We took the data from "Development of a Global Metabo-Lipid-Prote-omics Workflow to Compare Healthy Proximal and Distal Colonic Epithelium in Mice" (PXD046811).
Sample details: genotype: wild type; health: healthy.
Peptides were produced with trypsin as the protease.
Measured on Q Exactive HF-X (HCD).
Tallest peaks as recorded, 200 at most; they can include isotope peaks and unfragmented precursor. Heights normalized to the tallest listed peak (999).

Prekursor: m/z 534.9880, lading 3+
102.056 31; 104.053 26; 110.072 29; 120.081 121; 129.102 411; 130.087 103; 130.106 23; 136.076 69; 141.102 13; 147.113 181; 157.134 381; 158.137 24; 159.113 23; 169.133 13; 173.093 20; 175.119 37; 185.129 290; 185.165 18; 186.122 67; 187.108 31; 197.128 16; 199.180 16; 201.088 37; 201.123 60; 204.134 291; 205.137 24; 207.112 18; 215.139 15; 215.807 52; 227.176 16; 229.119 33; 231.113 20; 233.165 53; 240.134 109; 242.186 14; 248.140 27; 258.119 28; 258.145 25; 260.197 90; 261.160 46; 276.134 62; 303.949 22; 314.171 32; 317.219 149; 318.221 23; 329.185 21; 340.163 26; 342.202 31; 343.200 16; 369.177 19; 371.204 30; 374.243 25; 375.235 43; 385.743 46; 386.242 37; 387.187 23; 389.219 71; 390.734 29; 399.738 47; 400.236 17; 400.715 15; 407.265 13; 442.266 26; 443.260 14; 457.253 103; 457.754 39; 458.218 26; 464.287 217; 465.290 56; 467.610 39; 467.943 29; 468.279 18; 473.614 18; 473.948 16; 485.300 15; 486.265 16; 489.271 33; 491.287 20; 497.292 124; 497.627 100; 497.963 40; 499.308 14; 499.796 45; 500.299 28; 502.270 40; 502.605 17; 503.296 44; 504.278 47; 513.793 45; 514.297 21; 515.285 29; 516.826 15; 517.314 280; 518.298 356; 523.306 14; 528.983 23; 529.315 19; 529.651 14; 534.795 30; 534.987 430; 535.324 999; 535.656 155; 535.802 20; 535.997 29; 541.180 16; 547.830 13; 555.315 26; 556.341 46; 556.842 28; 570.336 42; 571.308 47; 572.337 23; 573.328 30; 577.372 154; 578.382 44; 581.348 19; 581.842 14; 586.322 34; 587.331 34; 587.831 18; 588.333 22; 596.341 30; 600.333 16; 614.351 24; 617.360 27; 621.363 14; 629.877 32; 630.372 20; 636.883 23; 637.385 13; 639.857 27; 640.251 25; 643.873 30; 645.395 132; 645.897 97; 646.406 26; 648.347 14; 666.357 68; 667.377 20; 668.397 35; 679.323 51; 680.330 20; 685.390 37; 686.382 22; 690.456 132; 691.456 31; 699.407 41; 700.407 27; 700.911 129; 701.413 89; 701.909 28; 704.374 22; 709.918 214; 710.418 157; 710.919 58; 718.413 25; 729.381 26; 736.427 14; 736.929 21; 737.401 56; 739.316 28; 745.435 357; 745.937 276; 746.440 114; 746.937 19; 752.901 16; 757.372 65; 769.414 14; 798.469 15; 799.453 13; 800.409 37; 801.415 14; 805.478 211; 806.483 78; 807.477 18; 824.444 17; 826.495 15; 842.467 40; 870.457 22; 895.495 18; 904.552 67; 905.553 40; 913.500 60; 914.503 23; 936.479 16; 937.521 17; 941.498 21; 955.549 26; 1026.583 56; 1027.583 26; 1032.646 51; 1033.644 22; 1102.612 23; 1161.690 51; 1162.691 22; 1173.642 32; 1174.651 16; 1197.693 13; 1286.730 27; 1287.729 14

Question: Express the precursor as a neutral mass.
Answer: By the relation M = (m/z − 1.00728) × 3, M is 1601.942 Da.

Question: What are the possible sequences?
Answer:
#1 LAEKEKVDLLFLGK [very high]

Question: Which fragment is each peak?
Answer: Imm-E = 102.056, Imm-F = 120.081, y1-H2O = 129.102, y1-NH3 = 130.087, y1-H2O isotope = 130.106, y1 = 147.113, a2 = 157.134, a2 isotope = 158.137, y3++ = 159.113, internal AE-CO = 173.093, b2 = 185.129, y2-H2O = 186.122, y2-NH3 = 187.108, internal LL-CO = 199.180, internal AE = 201.088, internal DL-CO = 201.123, y2 = 204.134, y2 isotope = 205.137, internal LL = 227.176, internal DL = 229.119, internal LF-CO = 233.165, internal EK-H2O = 240.134, internal EK = 258.145, internal LF = 261.160, b3 = 314.171, y3 = 317.219, y3 isotope = 318.221, internal AEK = 329.185, internal DLL = 342.202, internal KVD = 343.200, internal EKE-H2O = 369.177, internal LLF = 374.243, internal KEK = 386.242, internal EKE = 387.187, b7-H2O++ = 390.734, b7++ = 399.738, b4 = 442.266, b8++ = 457.253, b8++ isotope = 457.754, y4 = 464.287, y4 isotope = 465.290, y12+++ = 473.614, y12+++ isotope = 473.948, internal DLLF = 489.271, y13+++ = 497.292, y13+++ isotope = 497.627, y13+++ 2nd isotope = 497.963, b9++ = 513.793, b9++ isotope = 514.297, internal EKEK = 515.285, y9++ = 516.826, precursor-H2O+++ = 528.983, precursor-H2O+++ isotope = 529.315, precursor-H2O+++ 2nd isotope = 529.651, precursor+++ = 534.987, b10++ = 570.336, b5 = 571.308, y10-H2O++ = 572.337, y5 = 577.372, y10++ = 581.348, y11-NH3++ = 636.883, y11-NH3++ isotope = 637.385, b11++ = 643.873, y11++ = 645.395, y11++ isotope = 645.897, y6 = 690.456, y6 isotope = 691.456, b6 = 699.407, b6 isotope = 700.407, y12-H2O++ = 700.911, y12-H2O++ isotope = 701.413, y12-H2O++ 2nd isotope = 701.909, y12++ = 709.918, y12++ isotope = 710.418, y12++ 2nd isotope = 710.919, y13-H2O++ = 736.427, y13-NH3++ = 736.929, y13++ = 745.435, y13++ isotope = 745.937, y13++ 2nd isotope = 746.440, y13++ 3rd isotope = 746.937, b7 = 798.469, y7 = 805.478, y7 isotope = 806.483, b8-H2O = 895.495, y8 = 904.552, y8 isotope = 905.553, b8 = 913.500, b8 isotope = 914.503, b9 = 1026.583, b9 isotope = 1027.583, y9 = 1032.646, y9 isotope = 1033.644, y10 = 1161.690, y10 isotope = 1162.691, b11 = 1286.730, b11 isotope = 1287.729